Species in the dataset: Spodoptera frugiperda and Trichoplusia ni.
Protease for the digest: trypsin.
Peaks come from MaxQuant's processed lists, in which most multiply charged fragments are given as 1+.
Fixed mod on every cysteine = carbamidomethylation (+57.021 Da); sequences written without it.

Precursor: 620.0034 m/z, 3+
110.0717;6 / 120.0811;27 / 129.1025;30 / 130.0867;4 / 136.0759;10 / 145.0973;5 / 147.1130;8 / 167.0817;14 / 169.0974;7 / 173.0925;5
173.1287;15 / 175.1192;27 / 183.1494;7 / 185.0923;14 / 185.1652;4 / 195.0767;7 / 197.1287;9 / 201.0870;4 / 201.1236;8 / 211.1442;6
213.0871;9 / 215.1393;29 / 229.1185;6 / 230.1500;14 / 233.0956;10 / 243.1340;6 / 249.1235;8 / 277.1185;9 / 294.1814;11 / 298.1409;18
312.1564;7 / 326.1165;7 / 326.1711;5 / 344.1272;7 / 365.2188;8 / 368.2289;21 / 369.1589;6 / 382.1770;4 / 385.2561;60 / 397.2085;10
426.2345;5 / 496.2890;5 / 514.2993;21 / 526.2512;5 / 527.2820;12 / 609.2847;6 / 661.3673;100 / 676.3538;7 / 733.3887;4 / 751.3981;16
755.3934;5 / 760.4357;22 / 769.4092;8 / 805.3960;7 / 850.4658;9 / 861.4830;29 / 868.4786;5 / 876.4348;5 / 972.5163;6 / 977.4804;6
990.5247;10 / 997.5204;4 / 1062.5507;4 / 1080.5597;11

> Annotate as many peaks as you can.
{"Imm-F": 120.0811, "int(PA)": 169.0974, "int(AE-28)": 173.0925, "int(TV-28)": 173.1287, "y(1)": 175.1192, "int(PL-28)": 183.1494, "int(AE)": 201.0870, "int(TV)": 201.1236, "int(PL)": 211.1442, "a(2)": 215.1393, "int(EV)": 229.1185, "int(TK)": 230.1500, "b(2)": 243.1340, "int(FE-28)": 249.1235, "int(FE)": 277.1185, "int(PAE)": 298.1409, "b(3)-18": 326.1711, "y(3)-17": 368.2289, "y(3)": 385.2561, "int(PAEV)": 397.2085, "int(KPAE)": 426.2345, "y(4)-18": 496.2890, "y(4)": 514.2993, "int(PAEVE)": 526.2512, "y(5)": 661.3673, "b(7)-18": 751.3981, "y(6)": 760.4357, "b(7)": 769.4092, "b(8)-18": 850.4658, "y(7)": 861.4830, "b(8)": 868.4786, "y(8)-18": 972.5163, "y(8)": 990.5247, "b(9)": 997.5204, "b(10)-18": 1080.5597}

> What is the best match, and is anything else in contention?
EITKPAEVETVFEPLR [0.99]